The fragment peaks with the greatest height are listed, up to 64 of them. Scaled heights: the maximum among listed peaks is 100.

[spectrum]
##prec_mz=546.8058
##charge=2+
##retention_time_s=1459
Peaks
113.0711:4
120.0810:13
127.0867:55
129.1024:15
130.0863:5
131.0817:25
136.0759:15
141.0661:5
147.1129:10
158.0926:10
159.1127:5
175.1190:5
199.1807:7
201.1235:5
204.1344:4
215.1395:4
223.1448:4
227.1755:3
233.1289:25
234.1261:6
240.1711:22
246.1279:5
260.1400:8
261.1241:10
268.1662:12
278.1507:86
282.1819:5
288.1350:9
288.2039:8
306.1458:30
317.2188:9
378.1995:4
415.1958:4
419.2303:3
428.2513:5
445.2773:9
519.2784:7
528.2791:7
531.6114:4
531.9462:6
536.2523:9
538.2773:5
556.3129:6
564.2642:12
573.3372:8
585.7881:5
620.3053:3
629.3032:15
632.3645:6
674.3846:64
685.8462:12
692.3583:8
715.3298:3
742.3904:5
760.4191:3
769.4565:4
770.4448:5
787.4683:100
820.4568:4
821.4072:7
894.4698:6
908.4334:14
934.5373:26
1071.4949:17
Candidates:
1. [+57.0215]-TFITQQGIK 70%
Neutral mass: 1091.597 Da
Fragment matches: 147.1129 is y1, 317.2188 is y3, 445.2773 is y4, 223.1448 is y4^2, 573.3372 is y5, 674.3846 is y6, 787.4683 is y7, 934.5373 is y8, 306.1458 is b2, 419.2303 is b3, 129.1024 is y1-H2O, 130.0863 is y1-NH3, 428.2513 is y4-NH3, 556.3129 is y5-NH3, 769.4565 is y7-H2O, 770.4448 is y7-NH3, 288.1350 is b2-H2O, 131.0817 is a1, 278.1507 is a2, 215.1395 is int(IT), 415.1958 is int(TQQG), 120.0810 is imm F

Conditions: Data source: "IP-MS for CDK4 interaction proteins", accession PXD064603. The sample derives from Homo sapiens. The sample: strain: HEK-293T; material: cells; genotype: Flag empty vector; treatment: anti-Flag immunoprecipitation; time: 48 h after transfection; extract: Flag M2-agarose pull-down, SDS-PAGE. Proteins were cut into peptides with trypsin. Spectra were acquired by HCD fragmentation; the instrument was Orbitrap Fusion Lumos.